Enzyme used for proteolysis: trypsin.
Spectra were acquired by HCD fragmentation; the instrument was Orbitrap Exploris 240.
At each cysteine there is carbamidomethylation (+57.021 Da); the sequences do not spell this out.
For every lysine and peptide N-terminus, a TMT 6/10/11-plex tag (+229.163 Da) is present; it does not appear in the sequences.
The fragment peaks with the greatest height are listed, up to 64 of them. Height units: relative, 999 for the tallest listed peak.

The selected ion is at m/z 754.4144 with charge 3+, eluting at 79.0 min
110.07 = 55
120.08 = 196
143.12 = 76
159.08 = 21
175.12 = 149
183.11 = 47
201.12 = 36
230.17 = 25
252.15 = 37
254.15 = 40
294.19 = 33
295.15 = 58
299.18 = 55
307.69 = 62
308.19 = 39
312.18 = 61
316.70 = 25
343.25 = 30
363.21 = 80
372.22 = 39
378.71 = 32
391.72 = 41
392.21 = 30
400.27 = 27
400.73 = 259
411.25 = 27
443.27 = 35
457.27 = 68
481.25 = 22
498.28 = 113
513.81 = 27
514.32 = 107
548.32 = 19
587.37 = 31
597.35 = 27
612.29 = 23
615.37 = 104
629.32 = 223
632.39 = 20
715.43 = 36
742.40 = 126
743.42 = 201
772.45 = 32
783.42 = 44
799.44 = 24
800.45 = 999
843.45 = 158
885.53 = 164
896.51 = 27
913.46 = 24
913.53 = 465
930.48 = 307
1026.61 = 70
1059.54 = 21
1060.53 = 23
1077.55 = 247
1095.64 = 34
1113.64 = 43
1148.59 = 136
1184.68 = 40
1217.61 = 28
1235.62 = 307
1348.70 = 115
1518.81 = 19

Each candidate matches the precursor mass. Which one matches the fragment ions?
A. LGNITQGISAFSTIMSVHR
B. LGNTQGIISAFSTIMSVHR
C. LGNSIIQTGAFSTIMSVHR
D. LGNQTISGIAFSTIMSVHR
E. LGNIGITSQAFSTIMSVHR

It's B: LGNTQGIISAFSTIMSVHR. The b and y ion matches total 19 for A, 23 for B, 15 for C, 17 for D and 15 for E.

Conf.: almost certain
Labelled peaks: {"b(6)": 800.45, "b(7)": 913.53, "y(8)": 930.48, "y(11)": 1235.62, "y(9)": 1077.55, "y(5)": 629.32, "b(5)": 743.42, "F immonium": 120.08, "a(7)": 885.53, "y(7)": 843.45, "y(1)": 175.12, "y(10)": 1148.59, "y(6)": 742.40, "y(12)": 1348.70, "y(4)": 498.28, "b(3)": 514.32, "b(4)": 615.37, "b(8)": 1026.61, "y(2)": 312.18, "y(2)-NH3": 295.15, "H immonium": 110.07, "int(IS-H2O)": 183.11, "b(6)-NH3": 783.42, "b(9)": 1113.64, "b(10)": 1184.68, "a(5)": 715.43, "int(IS)": 201.12, "b(9)-H2O": 1095.64, "a(6)": 772.45, "a(4)": 587.37, "b(1)": 343.25, "y(11)-H2O": 1217.61, "b(2)": 400.27, "y(3)": 411.25, "b(4)-H2O": 597.35, "b(7)-NH3": 896.51, "intact tag": 230.17, "y(9)-NH3": 1060.53, "y(5)-NH3": 612.29, "y(4)-NH3": 481.25, "int(SA)": 159.08, "y(9)-H2O": 1059.54, "y(14)": 1518.81}